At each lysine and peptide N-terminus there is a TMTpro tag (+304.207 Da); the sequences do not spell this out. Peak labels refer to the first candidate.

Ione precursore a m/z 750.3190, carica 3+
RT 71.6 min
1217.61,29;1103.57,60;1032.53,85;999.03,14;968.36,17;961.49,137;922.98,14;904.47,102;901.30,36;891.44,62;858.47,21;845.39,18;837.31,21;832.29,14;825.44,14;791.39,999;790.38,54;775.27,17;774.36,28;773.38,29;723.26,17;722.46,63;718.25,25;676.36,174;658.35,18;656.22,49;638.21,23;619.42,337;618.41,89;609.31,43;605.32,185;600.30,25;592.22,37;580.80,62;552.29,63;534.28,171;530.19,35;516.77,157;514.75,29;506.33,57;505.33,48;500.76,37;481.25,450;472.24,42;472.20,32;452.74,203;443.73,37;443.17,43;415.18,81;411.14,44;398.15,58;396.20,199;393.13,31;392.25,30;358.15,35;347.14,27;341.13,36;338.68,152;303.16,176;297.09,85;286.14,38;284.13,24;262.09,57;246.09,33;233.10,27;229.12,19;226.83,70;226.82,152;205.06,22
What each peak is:
y2: 297.09
y4: 411.14
y7: 656.22
y10: 901.30
b2: 534.28
b3: 605.32
b4: 676.36
b5: 791.39
b6: 904.47
b7: 961.49
b8: 1032.53
b9: 1103.57
b11: 1217.61
y2-64: 233.10
y4-64: 347.14
y4-18: 393.13
y7-64: 592.22
y8-64: 723.26
y10-64: 837.31
b4-18: 658.35
b5-18: 773.38
b5-17: 774.36
internal GGM: 246.09
internal DLG: 286.14
Call: NDAADLGAAGGMGGMGGMGGMM[Oxidation]
Assignment confidence: 50%
Runners-up: NDAADLGAAGGMGGMGGMGGM[Oxidation]M - 45%
These differ only in where the modification sits.

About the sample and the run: Peptides were produced with trypsin as the protease. Instrument used: Orbitrap Fusion Lumos.